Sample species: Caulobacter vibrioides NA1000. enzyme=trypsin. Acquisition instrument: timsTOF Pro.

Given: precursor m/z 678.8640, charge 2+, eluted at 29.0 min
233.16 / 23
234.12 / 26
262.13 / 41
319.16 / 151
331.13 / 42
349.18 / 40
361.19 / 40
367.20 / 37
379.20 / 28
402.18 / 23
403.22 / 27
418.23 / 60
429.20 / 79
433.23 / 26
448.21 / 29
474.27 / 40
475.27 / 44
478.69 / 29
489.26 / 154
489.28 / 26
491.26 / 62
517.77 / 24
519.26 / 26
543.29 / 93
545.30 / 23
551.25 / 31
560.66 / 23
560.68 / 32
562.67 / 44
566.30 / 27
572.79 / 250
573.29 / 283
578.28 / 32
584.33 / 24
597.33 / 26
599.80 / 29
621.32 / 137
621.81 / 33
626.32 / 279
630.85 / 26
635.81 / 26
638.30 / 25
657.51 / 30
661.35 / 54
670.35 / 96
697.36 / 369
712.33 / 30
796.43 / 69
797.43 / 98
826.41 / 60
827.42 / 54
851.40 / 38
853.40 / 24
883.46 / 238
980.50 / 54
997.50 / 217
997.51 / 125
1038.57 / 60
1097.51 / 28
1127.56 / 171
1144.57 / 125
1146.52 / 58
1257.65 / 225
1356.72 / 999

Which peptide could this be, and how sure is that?
VLFNSVAHAVGDK - 0.99

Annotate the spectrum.
1356.72,prec
697.36,y7
573.29,y11++ M+1
626.32,y6
572.79,y11++
883.46,y9
1257.65,y12
1127.56,y11-NH3
489.26,y5
319.16,y3
1144.57,y11
997.51,y10
670.35,prec-NH3++
543.29,b5-H2O
796.43,y8
418.23,y4
1038.57,b10
474.27,b4
349.18,y7++
433.23,y9-H2O++

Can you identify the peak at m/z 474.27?
Peak m/z 474.27 -> b4: the first 4 residues (VLFN), charge 1+.

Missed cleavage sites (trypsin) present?
None were missed.

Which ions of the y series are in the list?
y3, y4, y5, y6, y7, y8, y9, y10, y11 and y12.

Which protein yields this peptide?
Protein-glutamate methylesterase/protein-glutamine glutaminase 1 (cheB1, O87717), residues 261 to 273.